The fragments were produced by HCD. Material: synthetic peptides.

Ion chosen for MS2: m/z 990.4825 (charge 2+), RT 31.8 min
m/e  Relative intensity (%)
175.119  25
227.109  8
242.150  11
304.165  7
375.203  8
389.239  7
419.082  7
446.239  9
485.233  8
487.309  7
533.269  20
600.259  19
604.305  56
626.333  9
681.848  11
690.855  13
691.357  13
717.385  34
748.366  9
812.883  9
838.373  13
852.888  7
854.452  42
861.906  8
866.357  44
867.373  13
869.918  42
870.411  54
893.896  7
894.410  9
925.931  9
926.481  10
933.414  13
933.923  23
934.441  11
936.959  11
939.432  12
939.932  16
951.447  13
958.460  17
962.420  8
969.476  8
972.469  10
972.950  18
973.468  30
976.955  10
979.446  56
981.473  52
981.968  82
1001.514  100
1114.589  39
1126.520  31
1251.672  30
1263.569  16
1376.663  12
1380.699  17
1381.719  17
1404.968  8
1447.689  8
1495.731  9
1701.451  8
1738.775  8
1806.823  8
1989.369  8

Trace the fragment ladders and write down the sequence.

The precursor sits at m/z 990.4825 with charge 2+, so the neutral mass is 1978.950 Da.

With water plus a proton (19.018) as the starting point, the y ladder from the C-terminus reads:
y1 175.119: +156.101 = R
y2 304.165: +129.046 = E
y3 375.203: +71.038 = A
y4 446.239: +71.036 = A
y5 533.269: +87.030 = S
y6 604.305: +71.036 = A
y7 717.385: +113.080 = L/I
y8 854.452: +137.067 = H
y9 1001.514: +147.062 = F
y10 1114.589: +113.075 = L/I
y12 1380.699: +266.110 = a mass that would fit E + H
y13 1495.731: +115.032 = D
Difference between MH+ and the last y ion: 484.23 = a gap, not read here

The b-ion series, read from the N-terminus, with a start of 1.007 (one proton):
b2 242.150: +241.143 = a mass that would fit L/I + Q
b4 485.233: +243.083 = a mass that would fit D + Q, or E + N, or G + W
b5 600.259: +115.026 = D
b7 866.357: +266.098 = a mass that would fit E + H
b8 979.446: +113.089 = L/I
b9 1126.520: +147.074 = F
b10 1263.569: +137.049 = H
b11 1376.663: +113.094 = L/I
b12 1447.689: +71.026 = A

What the steps support is [gap 241.143][gap 243.083]D[gap 266.098]LFHLASAAER; they leave the rest open. Any L could be I.

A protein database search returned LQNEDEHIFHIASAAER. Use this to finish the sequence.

LQ accounts for the 241.143 gap (calc. 241.143).
NE accounts for the 243.083 gap (calc. 243.086).
EH accounts for the 266.098 gap (calc. 266.102).
Whole peptide: calculated 1978.950 Da, measured 1978.950.

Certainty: 99%
Marked peaks: y1 175.12, b2 242.15, y2 304.17, y3 375.20, y4 446.24, b4 485.23, y5 533.27, b5 600.26, y6 604.31, y11++ 626.33, y12-H2O++ 681.85, y12++ 690.86, y12++ isotope 691.36, y7 717.39, y13++ 748.37, y14++ 812.88, a7 838.37, y8 854.45, b7 866.36, y15++ 869.92, b16-H2O++ 894.41, y16++ 933.92, a8 951.45, b8-NH3 962.42, b8 979.45, precursor-H2O++ 981.47, precursor-NH3++ 981.97, y9 1001.51, y10 1114.59, b9 1126.52, y11 1251.67, b10 1263.57, b11 1376.66, y12 1380.70, b12 1447.69, y13 1495.73